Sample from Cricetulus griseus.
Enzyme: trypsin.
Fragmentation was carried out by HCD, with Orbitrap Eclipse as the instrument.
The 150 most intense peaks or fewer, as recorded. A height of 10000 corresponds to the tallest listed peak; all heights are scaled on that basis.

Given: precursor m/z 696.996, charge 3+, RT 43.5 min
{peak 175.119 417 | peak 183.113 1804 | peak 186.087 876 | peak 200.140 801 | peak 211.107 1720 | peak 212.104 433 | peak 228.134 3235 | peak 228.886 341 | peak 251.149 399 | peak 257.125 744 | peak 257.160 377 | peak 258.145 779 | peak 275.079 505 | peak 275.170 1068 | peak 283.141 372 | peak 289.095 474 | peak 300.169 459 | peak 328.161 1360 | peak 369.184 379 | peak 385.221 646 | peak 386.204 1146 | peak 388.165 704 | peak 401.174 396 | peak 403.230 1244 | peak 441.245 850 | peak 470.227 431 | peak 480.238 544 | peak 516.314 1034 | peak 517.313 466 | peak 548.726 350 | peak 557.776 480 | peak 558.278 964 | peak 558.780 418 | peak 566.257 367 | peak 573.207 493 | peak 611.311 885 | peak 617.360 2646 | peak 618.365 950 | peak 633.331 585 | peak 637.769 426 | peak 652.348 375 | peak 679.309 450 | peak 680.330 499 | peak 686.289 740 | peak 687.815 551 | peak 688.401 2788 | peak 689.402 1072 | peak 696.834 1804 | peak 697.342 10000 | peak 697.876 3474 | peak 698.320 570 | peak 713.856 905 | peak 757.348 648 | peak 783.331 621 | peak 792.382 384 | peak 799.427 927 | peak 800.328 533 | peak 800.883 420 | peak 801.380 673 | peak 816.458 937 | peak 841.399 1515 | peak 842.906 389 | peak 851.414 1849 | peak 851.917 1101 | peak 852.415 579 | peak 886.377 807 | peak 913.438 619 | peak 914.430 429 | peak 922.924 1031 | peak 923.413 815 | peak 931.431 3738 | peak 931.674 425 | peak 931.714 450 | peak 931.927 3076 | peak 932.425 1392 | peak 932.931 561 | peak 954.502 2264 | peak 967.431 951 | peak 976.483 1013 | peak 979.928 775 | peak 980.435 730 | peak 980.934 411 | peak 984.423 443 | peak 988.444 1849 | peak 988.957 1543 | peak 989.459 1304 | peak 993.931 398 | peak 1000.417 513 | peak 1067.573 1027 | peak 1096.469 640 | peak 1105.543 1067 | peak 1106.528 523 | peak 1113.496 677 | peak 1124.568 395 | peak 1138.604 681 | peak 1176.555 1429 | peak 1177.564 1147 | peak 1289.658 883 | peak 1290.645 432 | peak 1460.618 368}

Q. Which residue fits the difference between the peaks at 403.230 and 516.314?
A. The difference is 113.084, which corresponds to leucine or isoleucine (L/I), residue mass 113.084.

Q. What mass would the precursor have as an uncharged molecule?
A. Applying (m/z − 1.00728) × 3 yields 2087.966 Da.

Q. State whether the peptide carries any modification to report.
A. Yes. Reportable: carbamidomethylation on C3 and carbamidomethylation on C11.

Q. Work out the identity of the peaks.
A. 275.170 y2, 403.230 y3, 516.314 y4, 617.360 y5, 688.401 y6, 816.458 y7, 976.483 y8, 1105.543 y9, 1176.555 y10, 1289.658 y11, 713.856 y12^2, 800.883 y14^2, 851.414 y15^2, 931.431 y16^2, 988.444 y17^2, 228.134 b2, 388.165 b3, 800.328 b7, 913.438 b8, 1113.496 b10, 257.160 y2-H2O, 258.145 y2-NH3, 385.221 y3-H2O, 386.204 y3-NH3, 799.427 y7-NH3, 480.238 y8-NH3^2, 792.382 y14-NH3^2, 842.906 y15-NH3^2, 922.924 y16-NH3^2, 979.928 y17-NH3^2, 211.107 b2-NH3, 967.431 b9-NH3, 1096.469 b10-NH3, 200.140 a2, 251.149 int(HL), 257.125 int(QQ), 275.079 int(NC[Carbamidomethyl]), 289.095 int(C[Carbamidomethyl]Q), 517.313 y4 isotope, 618.365 y5 isotope, 689.402 y6 isotope, 801.380 y14^2 isotope, 851.917 y15^2 isotope, 852.415 y15^2 2nd isotope, 931.927 y16^2 isotope, 932.425 y16^2 2nd isotope, 932.931 y16^2 3rd isotope, 980.435 y17-NH3^2 isotope, 980.934 y17-NH3^2 2nd isotope, 1177.564 y10 isotope

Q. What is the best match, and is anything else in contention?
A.
  LNC[Carbamidomethyl]TSSHLAEC[Carbamidomethyl]QATLQQK (near certain, 99%)

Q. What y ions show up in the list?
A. y2, y3, y4, y5, y6, y7, y8, y9, y10, y11, y12, y14, y15, y16 and y17.

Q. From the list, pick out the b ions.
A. b2, b3, b7, b8 and b10.

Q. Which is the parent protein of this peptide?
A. FYVE and coiled-coil domain-containing protein 1 (I79_015451, G3HWT7), residues 1070 to 1087 (shared; other genes: 2).